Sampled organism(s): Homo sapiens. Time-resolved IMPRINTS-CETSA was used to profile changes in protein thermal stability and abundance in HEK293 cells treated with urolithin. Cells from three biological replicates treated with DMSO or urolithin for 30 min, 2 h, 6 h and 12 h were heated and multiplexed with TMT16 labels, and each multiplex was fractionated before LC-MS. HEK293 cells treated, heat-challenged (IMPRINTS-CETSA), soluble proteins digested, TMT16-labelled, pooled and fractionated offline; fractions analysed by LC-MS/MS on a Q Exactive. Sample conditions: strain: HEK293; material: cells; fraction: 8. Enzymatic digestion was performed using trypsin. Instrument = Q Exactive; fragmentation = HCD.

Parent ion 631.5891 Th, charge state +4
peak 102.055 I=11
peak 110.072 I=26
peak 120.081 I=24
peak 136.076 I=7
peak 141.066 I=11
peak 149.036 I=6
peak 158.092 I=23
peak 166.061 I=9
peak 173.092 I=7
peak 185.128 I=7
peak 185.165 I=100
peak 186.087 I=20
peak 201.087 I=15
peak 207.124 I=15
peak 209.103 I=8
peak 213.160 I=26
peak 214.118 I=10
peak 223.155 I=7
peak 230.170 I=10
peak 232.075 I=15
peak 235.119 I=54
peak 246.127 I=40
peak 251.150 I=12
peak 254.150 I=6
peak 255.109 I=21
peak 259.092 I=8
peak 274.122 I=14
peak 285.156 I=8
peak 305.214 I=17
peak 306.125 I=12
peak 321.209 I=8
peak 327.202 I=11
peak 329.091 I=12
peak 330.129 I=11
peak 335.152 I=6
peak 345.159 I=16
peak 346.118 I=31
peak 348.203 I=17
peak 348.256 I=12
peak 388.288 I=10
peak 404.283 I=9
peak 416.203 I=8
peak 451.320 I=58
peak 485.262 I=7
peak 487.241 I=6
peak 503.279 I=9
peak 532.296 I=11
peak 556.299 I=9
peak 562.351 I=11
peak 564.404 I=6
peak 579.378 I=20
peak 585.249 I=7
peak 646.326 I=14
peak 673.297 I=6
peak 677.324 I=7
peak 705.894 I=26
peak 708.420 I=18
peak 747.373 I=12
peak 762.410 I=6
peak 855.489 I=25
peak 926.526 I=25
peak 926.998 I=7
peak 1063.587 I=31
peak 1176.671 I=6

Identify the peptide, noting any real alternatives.
* LVNAC[+57.0215]LAEELPHIHAFEQK[+304.2071] | very high

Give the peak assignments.
185.165 a2, 451.320 y1, 235.119 int. PH, 246.127 int. C[+57.0215]L-CO, 1063.587 y6, 346.118 int. NAC[+57.0215], 110.072 imm H, 705.894 y9²⁺, 213.160 b2, 855.489 y4, 926.526 y5, 120.081 imm F, 158.092 int. NA-CO, 579.378 y2, 186.087 int. NA, 708.420 y3, 348.203 int. LPH, 305.214 intact tag, 345.159 int. AC[+57.0215]L, 232.075 int. AC[+57.0215], 201.087 int. AE, 207.124 int. PH-CO, 274.122 int. C[+57.0215]L, 251.150 int. HI, 327.202 b3, 532.296 y6²⁺, 102.055 imm E, 562.351 y2-NH3, 330.129 int. AEE, 214.118 int. VN, 556.299 int. PHIHA, 209.103 int. HA, 259.092 int. EE, 285.156 int. VNA, 926.998 y13²⁺, 185.128 int. LA, 223.155 int. HI-CO, 173.092 int. AE-CO, 485.262 int. PHIH, 1176.671 y7